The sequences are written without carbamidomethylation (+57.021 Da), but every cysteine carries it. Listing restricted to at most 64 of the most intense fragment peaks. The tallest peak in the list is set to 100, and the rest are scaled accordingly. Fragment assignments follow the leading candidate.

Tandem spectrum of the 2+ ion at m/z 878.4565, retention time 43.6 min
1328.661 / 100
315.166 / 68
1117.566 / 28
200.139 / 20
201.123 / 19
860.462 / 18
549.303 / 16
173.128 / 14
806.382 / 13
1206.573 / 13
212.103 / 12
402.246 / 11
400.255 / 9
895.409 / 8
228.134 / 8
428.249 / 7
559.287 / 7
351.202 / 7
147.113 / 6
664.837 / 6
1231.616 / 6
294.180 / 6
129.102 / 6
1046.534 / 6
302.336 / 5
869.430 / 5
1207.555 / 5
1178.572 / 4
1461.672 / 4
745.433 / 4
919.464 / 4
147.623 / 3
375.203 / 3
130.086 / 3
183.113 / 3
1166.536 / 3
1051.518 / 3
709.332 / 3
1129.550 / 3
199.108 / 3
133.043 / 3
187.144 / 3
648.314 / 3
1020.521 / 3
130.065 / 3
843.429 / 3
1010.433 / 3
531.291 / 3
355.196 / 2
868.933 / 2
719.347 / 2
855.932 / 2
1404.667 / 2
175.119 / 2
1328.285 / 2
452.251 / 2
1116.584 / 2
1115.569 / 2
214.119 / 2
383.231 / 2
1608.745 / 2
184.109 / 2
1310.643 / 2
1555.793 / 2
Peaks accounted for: 175.119 is y1 +R, 402.246 is y4 +LGG, 648.314 is y6 +MD, 719.347 is y7 +A, 806.382 is y8 +S, 919.464 is y9 +I, 1020.521 is y10 +T, 1117.566 is y11 +P, 559.287 is y11^2+, 1231.616 is y12 +N, 1328.661 is y13 +P, 664.837 is y13^2+, 1555.793 is y15 +NI, 201.123 is b2 +TV, 315.166 is b3 +N, 428.249 is b4 +I, 1310.643 is y13-H2O, 183.113 is b2-H2O, 173.128 is a2, 400.255 is a4, 184.109 is internal PN-CO, 199.108 is internal PT, 200.139 is internal NI-CO, 212.103 is internal PN, 214.119 is internal VN, 228.134 is internal NI
First choice: TVNIPNPTISAMDLGGR [99%]
Calculated mass: 1754.8985 Da
Share of listed intensity explained: 67%
Bonds covered: 12 of 16
Residues whose order the peaks leave open: T1-V2, M12-D13, L14-G16

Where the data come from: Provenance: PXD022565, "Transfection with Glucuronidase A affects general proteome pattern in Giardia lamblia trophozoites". The sample originates from Giardia duodenalis assemblage B. Sample conditions: strain: WBC6; material: trophozoites; genotype: wild type (untransfected); medium: modified TYI-S-33. The peptides result from digestion with trypsin. The peptide ions were fragmented by HCD; the mass spectrometer was Q Exactive HF.